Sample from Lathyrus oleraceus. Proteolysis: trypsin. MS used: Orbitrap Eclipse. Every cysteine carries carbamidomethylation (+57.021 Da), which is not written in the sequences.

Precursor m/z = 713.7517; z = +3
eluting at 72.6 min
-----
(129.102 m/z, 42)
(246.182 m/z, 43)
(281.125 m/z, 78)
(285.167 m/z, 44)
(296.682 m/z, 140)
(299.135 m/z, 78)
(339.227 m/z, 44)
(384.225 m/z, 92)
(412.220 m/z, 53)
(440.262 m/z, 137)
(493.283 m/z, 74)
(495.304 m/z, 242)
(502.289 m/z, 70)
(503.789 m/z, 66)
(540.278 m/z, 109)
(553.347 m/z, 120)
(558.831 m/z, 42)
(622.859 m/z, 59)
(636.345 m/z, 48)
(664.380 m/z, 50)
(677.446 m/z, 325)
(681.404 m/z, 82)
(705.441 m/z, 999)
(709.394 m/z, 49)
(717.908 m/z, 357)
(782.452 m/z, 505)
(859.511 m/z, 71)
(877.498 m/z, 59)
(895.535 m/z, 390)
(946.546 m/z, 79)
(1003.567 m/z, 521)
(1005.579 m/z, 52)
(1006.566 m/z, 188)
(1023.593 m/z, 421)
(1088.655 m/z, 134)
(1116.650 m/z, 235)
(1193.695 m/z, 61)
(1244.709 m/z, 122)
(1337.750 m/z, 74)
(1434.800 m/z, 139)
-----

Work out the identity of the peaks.
246.18 y2 +VK
440.26 y4 +GH
553.35 y5 +L
681.40 y6 +Q
782.45 y7 +T
895.54 y8 +I
1023.59 y9 +Q
1193.70 y11 +GI
1337.75 y13 +GS
1434.80 y14 +P
717.91 y14^2
285.17 b3 +AGR
495.30 b5 +PI
296.68 b6^2 +P
705.44 b7 +I
859.51 b9 +PG
946.55 b10 +S
1003.57 b11 +G
502.29 b11^2
1116.65 b12 +I
558.83 b12^2
1244.71 b13 +Q
622.86 b13^2
129.10 y1-18
664.38 y6-17
1005.58 y9-18
1006.57 y9-17
503.79 y9-17^2
709.39 y14-17^2
493.28 b11-18^2
677.45 a7
1088.66 a12
299.14 internal PGSG
412.22 internal PGSGI
540.28 internal PGSGIQ

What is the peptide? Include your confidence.
AGRPIPIPGSGIQITQLGHVK - 0.99